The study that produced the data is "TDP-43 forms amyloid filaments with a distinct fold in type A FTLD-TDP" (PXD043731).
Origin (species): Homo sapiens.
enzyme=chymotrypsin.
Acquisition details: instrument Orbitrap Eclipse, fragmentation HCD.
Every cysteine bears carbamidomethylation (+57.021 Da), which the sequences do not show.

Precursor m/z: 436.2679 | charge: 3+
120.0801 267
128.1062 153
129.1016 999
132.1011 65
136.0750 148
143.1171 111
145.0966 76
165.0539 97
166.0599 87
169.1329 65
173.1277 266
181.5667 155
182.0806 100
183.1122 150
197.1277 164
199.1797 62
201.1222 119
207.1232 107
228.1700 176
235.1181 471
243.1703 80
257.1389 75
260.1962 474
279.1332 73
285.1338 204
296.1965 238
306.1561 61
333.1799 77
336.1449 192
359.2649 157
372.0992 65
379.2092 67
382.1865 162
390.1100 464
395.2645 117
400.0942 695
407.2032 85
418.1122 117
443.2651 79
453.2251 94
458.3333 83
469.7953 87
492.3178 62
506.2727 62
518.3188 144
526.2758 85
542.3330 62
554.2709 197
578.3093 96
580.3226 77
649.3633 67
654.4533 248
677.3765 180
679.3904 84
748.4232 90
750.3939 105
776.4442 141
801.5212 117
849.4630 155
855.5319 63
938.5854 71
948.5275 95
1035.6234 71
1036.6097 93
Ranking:
1. VTAPHFPVVVKL [almost certain]
Molecular formula: C64H103N15O14
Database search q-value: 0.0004
Source protein: Synapsin-3 (SYN3, O14994)
Organism: Homo sapiens
Order not fixed by the main ion series: V1-T2
What each peak is: immonium F at 120.0801; y1 at 132.1011; a2 at 173.1277; b2-H2O at 183.1122; b2 at 201.1222; y2-NH3 at 243.1703; y2 at 260.1962; internal PVV at 296.1965; internal APH at 306.1561; y3 at 359.2649; internal PHF at 382.1865; internal PVVV at 395.2645; internal TAPH at 407.2032; internal FPVV at 443.2651; internal APHF at 453.2251; y4 at 458.3333; y8++ at 469.7953; b5 at 506.2727; y9++ at 518.3188; internal PHFPV at 578.3093; y6 at 654.4533; internal PHFPVV at 677.3765; b7 at 750.3939; y7 at 801.5212; b8 at 849.4630; y8 at 938.5854; b9 at 948.5275; y9 at 1035.6234